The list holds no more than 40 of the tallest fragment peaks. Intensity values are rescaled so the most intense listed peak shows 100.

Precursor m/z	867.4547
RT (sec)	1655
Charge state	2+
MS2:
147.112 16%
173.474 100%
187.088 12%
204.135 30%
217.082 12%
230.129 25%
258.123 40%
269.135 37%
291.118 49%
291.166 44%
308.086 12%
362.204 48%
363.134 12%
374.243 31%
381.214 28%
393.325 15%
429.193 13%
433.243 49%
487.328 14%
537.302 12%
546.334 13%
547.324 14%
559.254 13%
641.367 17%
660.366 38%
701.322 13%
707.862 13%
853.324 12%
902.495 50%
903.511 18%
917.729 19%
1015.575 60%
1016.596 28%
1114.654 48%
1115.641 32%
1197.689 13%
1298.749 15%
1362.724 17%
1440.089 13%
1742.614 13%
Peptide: AWNTM(ox)VLK(gg)NIAASGK
Conf.: 0.99
Other possibilities: none
Precursor mass error: +1.0 ppm
Share of listed intensity explained: 48%
Bond coverage: 12 of 14
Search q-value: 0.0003
Taxon: Mus musculus
Order taken from the database: A1-W2, T4-M5
Fragment matches: 147.112 y1+, 204.135 y2+, 291.166 y3+, 362.204 y4+, 433.243 y5+, 546.334 y6+, 660.366 y7+, 902.495 y8+, 1015.575 y9+, 1114.654 y10+, 1362.724 y12+, 258.123 b2+, 1197.689 y11-CH4SO+, 230.129 a2+, 363.134 NTM(ox) internal

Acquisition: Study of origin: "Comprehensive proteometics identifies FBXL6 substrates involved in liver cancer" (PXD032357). The sample originates from Mus musculus. Protease: trypsin. The mass spectrometer used was Orbitrap Fusion, with HCD as the fragmentation method.